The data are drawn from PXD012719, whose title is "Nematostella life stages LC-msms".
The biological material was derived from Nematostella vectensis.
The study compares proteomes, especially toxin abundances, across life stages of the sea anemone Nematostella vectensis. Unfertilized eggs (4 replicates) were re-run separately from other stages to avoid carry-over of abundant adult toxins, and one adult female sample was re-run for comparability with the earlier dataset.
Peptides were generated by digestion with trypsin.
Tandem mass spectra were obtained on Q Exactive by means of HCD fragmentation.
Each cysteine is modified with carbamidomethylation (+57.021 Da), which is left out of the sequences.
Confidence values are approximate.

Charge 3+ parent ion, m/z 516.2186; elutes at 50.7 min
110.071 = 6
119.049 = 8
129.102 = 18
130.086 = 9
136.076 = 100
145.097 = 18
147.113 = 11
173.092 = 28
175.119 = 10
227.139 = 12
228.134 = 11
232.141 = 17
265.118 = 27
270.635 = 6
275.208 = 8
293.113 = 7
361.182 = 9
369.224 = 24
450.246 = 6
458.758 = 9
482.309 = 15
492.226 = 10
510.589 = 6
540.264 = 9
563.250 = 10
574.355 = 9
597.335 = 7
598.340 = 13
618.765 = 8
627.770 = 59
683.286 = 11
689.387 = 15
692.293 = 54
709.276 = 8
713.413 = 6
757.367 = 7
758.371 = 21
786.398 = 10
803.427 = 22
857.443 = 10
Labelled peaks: y1 +R = 175.12, y2 +G = 232.14, y3 +E = 361.18, y4 +M = 492.23, y6 +GC = 709.28, y9++ +RYP = 563.25, y10++ +E = 627.77, y11++ +E = 692.29, b2 +YE = 293.11, y10-H2O++ = 618.77, y11-H2O++ = 683.29, a2 = 265.12, imm. Y = 136.08
Proposed peptides: {"YEERYPGCMEGR": "confident"}
Mods: only the fixed ones | Formula: C64H95N19O22S2 | Mass error: -0.1 ppm | Matched intensity: 50% | Backbone bonds with an ion: 8 of 11 | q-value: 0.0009 | Source protein: phosphoenolpyruvate carboxykinase (GTP) (NEMVEDRAFT_v1g166171, A7S417) | Species: Nematostella vectensis | Precursor neutral mass: 1545.634 Da | Order not fixed by the main ion series: R4-P6, G7-C8